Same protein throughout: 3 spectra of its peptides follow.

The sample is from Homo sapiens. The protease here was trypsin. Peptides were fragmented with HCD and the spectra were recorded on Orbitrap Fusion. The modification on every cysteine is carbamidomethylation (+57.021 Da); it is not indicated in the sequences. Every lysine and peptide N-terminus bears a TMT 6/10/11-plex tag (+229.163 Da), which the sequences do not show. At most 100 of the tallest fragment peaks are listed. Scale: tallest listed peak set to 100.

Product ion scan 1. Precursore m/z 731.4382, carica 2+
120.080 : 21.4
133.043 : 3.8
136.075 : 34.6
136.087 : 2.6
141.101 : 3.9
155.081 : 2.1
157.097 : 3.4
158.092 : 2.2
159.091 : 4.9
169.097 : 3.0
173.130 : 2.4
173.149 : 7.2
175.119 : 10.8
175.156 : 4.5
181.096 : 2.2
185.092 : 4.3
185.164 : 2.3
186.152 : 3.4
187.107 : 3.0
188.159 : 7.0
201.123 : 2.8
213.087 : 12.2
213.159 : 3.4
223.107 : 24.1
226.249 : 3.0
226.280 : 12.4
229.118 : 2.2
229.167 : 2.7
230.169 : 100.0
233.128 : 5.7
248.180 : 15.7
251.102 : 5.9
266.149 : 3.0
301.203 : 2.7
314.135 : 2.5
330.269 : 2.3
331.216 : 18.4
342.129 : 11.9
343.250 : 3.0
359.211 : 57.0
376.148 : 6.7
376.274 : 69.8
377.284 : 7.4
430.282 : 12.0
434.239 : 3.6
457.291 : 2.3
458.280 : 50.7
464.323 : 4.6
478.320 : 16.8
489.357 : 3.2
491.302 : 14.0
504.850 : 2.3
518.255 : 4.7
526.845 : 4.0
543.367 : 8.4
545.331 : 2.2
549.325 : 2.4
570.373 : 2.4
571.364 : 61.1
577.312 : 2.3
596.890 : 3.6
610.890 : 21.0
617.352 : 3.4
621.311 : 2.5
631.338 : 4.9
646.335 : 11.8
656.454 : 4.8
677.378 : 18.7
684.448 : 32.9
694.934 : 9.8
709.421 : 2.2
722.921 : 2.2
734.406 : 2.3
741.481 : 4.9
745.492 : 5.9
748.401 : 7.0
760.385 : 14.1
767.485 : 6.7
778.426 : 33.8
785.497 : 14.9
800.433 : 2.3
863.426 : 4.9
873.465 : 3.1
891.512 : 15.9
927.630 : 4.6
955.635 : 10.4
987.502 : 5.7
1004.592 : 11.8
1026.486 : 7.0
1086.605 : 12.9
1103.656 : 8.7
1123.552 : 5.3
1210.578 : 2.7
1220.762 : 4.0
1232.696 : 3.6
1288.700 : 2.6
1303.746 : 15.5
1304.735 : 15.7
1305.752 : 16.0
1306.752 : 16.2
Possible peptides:
#1 EVLITWDK 0.99
Peak annotations:
ion	m/z
cleaved tag	230.169
y1	376.274
b3	571.364
b1	359.211
b2	458.280
y4	778.426
b4	684.448
y3	677.378
a1	331.216
y5	891.512
b5	785.497
y2	491.302
b7	1086.605
a2	430.282
y6	1004.592
y7	1103.656
a3	543.367
b5-H2O	767.485
immonium W	159.091
a4	656.454
internal VL	213.159
internal VL-CO	185.164
parent-NH3++	722.921

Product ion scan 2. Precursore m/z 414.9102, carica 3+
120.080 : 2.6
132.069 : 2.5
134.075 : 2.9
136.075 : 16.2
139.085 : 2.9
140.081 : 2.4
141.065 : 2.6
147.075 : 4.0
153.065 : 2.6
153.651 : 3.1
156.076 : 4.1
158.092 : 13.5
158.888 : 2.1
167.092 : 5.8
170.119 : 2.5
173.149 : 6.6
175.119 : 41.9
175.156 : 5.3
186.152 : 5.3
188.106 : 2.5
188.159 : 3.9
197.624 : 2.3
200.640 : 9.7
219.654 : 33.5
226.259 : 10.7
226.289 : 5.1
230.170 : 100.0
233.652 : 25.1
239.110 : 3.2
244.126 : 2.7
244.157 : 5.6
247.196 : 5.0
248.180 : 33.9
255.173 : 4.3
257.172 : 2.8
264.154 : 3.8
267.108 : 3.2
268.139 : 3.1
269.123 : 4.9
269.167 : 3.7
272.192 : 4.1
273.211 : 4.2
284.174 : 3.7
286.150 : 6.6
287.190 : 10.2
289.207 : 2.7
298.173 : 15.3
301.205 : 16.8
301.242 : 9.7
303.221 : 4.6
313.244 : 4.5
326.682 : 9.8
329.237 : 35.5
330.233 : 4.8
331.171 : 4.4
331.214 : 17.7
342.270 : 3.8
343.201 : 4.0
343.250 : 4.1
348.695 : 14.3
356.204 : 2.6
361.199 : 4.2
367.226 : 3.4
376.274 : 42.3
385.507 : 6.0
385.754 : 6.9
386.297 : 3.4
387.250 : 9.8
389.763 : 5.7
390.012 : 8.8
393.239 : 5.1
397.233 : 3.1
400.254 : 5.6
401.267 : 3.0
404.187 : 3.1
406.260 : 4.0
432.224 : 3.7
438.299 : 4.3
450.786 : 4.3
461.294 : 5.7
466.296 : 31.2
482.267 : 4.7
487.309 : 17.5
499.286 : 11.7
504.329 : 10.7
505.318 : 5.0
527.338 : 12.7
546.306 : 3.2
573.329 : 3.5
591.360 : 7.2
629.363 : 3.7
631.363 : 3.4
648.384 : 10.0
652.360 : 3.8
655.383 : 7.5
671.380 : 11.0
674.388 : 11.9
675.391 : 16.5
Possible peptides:
#1 VHEGSQK 0.98
Peak annotations:
ion	m/z
cleaved tag	230.170
y1	376.274
b1	329.237
b2	466.296
b2++	233.652
y2-NH3	487.309
b3++	298.173
y2	504.329
y4	648.384
b4++	326.682
a1	301.242
y3	591.360
y2-NH3++	244.157
a2	438.299
b5-H2O++	361.199
b4	652.360
y4-NH3	631.363

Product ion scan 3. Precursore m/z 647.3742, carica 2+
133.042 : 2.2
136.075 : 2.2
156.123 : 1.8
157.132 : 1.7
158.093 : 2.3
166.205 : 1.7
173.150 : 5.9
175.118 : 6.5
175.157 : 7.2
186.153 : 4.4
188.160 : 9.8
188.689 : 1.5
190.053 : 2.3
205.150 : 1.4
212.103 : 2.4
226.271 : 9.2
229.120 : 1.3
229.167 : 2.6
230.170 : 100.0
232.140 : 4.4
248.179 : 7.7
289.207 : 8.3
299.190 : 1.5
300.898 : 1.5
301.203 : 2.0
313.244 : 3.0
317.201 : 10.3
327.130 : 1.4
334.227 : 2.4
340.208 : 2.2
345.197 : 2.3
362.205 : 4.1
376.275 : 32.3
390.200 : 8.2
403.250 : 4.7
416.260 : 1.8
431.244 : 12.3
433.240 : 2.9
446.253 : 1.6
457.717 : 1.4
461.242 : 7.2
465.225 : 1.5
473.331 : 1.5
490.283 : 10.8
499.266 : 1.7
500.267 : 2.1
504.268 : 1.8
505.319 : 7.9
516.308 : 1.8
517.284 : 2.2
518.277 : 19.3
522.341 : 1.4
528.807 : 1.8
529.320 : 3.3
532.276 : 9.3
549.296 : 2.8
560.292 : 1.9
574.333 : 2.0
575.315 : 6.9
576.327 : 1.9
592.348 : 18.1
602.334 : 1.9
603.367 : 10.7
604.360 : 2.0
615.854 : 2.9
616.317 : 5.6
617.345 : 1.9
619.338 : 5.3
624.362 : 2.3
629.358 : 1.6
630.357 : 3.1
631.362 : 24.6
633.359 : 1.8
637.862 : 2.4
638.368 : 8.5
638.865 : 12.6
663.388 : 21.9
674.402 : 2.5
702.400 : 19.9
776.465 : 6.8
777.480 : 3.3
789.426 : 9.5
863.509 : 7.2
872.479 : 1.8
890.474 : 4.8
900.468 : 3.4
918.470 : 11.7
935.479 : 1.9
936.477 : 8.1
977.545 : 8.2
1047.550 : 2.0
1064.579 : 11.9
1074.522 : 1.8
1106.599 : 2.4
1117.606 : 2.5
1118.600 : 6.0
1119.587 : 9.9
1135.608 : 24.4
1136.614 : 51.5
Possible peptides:
#1 SNSLASEK 0.99
Peak annotations:
ion	m/z
cleaved tag	230.170
y1	376.275
b4	631.362
y4	663.388
b5	702.400
b3	518.277
y3	592.348
parent-NH3++	638.865
b2	431.244
b7	918.470
a3	490.283
a4	603.367
b1	317.201
b6	789.426
parent-H2O++	638.368
a1	289.207
y7	977.545
y2	505.319
y6	863.509
y5	776.465
a7	890.474
a2	403.250
b7-H2O	900.468
a5	674.402
b3-H2O	500.267
y3-H2O	574.333

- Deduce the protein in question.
  TBC1 domain family member 4 (TBC1D4, O60343).

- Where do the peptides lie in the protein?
  VHEGSQK (326-332), SNSLASEK (595-602), EVLITWDK (888-895).

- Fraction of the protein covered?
  That is 23 of 1298 residues, so 2%.